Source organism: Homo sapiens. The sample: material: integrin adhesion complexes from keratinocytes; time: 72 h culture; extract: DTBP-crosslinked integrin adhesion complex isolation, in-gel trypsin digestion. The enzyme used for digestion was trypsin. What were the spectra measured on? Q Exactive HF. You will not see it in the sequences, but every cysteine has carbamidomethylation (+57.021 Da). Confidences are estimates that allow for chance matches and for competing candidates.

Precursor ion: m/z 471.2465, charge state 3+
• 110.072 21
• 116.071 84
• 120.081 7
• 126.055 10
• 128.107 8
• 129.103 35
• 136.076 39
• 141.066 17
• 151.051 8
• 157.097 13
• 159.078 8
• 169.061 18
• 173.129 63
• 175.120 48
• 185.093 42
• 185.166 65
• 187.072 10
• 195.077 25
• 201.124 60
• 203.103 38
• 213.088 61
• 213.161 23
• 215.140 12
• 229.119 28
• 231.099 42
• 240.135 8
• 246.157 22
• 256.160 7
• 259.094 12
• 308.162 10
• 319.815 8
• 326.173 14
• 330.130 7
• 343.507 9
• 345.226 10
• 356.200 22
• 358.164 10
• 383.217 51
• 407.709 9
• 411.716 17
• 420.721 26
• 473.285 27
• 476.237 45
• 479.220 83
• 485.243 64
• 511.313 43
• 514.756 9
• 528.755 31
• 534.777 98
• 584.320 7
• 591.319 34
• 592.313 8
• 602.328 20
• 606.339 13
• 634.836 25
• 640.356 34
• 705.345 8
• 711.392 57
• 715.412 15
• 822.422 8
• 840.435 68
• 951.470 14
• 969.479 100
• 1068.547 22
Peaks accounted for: 175.120 y1 +R; 246.157 y2 +A; 383.217 y3 +H; 511.313 y4 +K; 256.160 y4++; 640.356 y5 +E; 711.392 y6 +A; 356.200 y6++; 840.435 y7 +E; 420.721 y7++; 969.479 y8 +E; 485.243 y8++; 1068.547 y9 +V; 534.777 y9++; 591.319 y10++ +L; 634.836 y11++ +S; 231.099 b2 +[+42.0106]-TS; 822.422 y7-H2O; 411.716 y7-H2O++; 951.470 y8-H2O; 476.237 y8-H2O++; 213.088 b2-H2O; 326.173 b3-H2O; 116.071 a1; 203.103 a2; 173.129 internal SL-CO; 185.166 internal LV-CO; 201.124 internal SL; 213.161 internal LV; 229.119 internal VE; 259.094 internal EE; 330.130 internal EEA; 358.164 internal VEE; 110.072 immonium H
Suggested sequence: [+42.0106]-TSLVEEAEKHAR
Certainty: 85%
PTMs: acetylation on the N-terminus
Chemical formula: C59H98N18O22
Monoisotopic mass: 1410.7103 Da
Precursor mass error: +5.2 ppm
Share of listed intensity explained: 72%
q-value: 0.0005
Protein match: Laminin subunit alpha-3 (LAMA3, Q16787)
Residues: 2136-2147
Protein's organism: Homo sapiens